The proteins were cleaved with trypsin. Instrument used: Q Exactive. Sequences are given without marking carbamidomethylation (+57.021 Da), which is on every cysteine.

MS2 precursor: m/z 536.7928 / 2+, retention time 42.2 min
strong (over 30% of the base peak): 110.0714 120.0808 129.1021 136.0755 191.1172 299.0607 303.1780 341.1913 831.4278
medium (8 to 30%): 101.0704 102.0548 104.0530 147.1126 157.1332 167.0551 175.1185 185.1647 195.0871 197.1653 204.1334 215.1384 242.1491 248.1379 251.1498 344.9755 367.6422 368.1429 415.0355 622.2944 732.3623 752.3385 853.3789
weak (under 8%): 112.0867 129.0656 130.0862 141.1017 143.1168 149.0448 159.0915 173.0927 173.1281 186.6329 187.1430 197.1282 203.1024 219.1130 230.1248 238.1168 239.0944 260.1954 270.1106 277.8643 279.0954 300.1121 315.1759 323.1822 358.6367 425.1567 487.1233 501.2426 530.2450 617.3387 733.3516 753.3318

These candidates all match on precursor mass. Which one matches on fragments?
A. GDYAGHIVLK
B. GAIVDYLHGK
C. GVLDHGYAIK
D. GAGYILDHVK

GAIVDYLHGK, option B.

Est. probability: 0.99
Fragment assignments:
147.1126 y1
204.1334 y2
341.1913 y3
617.3387 y5
732.3623 y6
831.4278 y7
129.0656 b2
242.1491 b3
129.1021 y1-H2O
130.0862 y1-NH3
323.1822 y3-H2O
101.0704 a2
110.0714 H immonium
136.0755 Y immonium